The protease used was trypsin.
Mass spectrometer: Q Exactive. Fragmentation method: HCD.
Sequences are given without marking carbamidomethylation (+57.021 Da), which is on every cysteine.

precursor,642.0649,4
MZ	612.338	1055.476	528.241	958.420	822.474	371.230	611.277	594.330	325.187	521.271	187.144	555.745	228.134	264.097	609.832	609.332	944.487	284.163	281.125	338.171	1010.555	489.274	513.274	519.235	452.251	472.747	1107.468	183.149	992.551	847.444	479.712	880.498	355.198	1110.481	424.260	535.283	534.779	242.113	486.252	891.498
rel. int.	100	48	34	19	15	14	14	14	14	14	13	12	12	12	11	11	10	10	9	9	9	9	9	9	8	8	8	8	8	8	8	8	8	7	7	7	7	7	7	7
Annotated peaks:
* 612.338 = b6
* 1055.476 = y8
* 528.241 = y8^2+
* 958.420 = y7
* 822.474 = b8
* 371.230 = b3
* 594.330 = b6-H2O
* 228.134 = internal IN
* 1010.555 = b10
* 519.235 = y12^3+
* 452.251 = internal PSGPI
* 992.551 = b10-H2O
* 479.712 = y7^2+
* 355.198 = b7^2+
* 242.113 = internal PSG
* 891.498 = b9-H2O
Peptide: KLEPSGPISTINP[Oxidation]CPPCKECHK
Match confidence: uncertain